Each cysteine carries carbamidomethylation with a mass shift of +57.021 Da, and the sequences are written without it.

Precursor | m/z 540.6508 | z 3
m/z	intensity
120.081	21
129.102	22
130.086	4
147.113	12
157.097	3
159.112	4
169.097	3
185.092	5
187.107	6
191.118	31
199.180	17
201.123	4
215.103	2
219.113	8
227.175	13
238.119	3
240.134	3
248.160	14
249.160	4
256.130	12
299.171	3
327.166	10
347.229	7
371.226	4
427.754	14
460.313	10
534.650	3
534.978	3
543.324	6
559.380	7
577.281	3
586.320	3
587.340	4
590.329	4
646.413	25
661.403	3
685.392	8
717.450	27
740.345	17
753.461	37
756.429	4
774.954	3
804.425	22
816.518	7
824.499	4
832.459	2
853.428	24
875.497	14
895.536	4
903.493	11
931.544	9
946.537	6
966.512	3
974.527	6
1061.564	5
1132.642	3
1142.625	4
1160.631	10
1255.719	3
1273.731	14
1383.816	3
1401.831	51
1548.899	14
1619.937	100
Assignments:
- p, 1619.937
- y13, 1401.831
- a2, 191.118
- y7, 717.450
- y6, 646.413
- y1-H2O, 129.102
- b7, 804.425
- imm(F), 120.081
- y14, 1548.899
- a8, 875.497
- y2, 248.160
- y1, 147.113
- b8, 903.493
- b11, 1160.631
- y4, 460.313
- y9, 931.544
- b2, 219.113
- y8, 816.518
- y3, 347.229
- y5, 559.380
- internal-SV, 187.107
- b9, 974.527
- a9, 946.537
- b10, 1061.564
- y1-NH3, 130.086
- b11-H2O, 1142.625
- b5, 590.329
- internal-VT, 201.123
- internal-ASVI, 371.226
- internal-SV-CO, 159.112
- y13-H2O, 1383.816
- internal-SV-H2O, 169.097
- y14 2+, 774.954
- p-NH3 3+, 534.978
- a11, 1132.642
- p-H2O 3+, 534.650
- internal-VD, 215.103
Interpretation: AFKDKVDVASVIVTK - secure, 99%
Chemical formula: C74H126N18O22 | Calculated mass: 1618.9294 Da | Matched intensity: 68% | Bonds covered: 12 of 14 | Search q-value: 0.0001 | Species: Homo sapiens | Neutral mass: 1618.931 Da

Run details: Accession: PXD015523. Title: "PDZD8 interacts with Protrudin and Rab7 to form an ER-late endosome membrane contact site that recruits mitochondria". This sample is of Homo sapiens origin. The peptides come from proteins digested with trypsin. Source instrument: Q Exactive Plus. These are deconvoluted peaks, so an ion of higher charge, the precursor included, can appear at its 1+ m/z.